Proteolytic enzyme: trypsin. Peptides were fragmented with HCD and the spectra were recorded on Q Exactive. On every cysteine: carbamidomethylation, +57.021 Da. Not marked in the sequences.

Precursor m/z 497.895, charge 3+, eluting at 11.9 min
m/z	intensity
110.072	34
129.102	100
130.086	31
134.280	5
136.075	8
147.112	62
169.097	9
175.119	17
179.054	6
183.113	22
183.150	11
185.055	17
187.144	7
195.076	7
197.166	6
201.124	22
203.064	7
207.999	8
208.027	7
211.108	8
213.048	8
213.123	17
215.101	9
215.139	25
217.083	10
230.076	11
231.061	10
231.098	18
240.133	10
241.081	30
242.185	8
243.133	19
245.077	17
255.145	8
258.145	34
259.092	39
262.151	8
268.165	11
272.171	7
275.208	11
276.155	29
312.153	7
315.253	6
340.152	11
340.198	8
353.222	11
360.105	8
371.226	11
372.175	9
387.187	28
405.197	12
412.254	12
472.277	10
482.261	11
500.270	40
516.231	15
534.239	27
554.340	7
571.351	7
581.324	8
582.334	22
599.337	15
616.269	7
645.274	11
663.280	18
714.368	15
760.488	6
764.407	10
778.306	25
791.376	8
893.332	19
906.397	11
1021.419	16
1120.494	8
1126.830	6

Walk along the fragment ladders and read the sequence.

For precursor m/z 497.895 and charge 3+: neutral mass 1490.663 Da.

Here is the y series, read from the C-terminus and starting from water plus a proton (19.018):
y1 147.112: +128.094 = K
y2 276.155: +129.043 = E
y3 405.197: +129.042 = E
y4 534.239: +129.042 = E
y5 663.280: +129.041 = E
y6 778.306: +115.026 = D
y7 893.332: +115.026 = D
From the last y ion to the whole peptide (MH+): 598.34 = a stretch of undetermined residues

b ladder, read from the N-terminal end, beginning with a proton (1.007):
b2 242.185: +241.178 = a gap that fits K + L/I (order open)
b3 371.226: +129.041 = E
b4 500.270: +129.044 = E
b5 599.337: +99.067 = V
b6 714.368: +115.031 = D

These singly charged ions give only part of the sequence: [gap 241.178]EEVDDEEEEK.

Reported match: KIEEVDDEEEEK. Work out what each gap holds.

241.178: KI, 241.179 by calculation
The whole peptide comes to 1490.662 Da, against 1490.663 measured.

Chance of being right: 99%
Annotation: y1-H2O (129.102) | y1-NH3 (130.086) | y1 (147.112) | b2 (242.185) | y2-H2O (258.145) | y2 (276.155) | internal-DDE (360.105) | b3 (371.226) | internal-IEE (372.175) | y3-H2O (387.187) | y3 (405.197) | a4 (472.277) | b4-H2O (482.261) | b4 (500.270) | y4-H2O (516.231) | y4 (534.239) | b5-H2O (581.324) | b5 (599.337) | y5-H2O (645.274) | y5 (663.280) | b6 (714.368) | y6 (778.306) | y7 (893.332)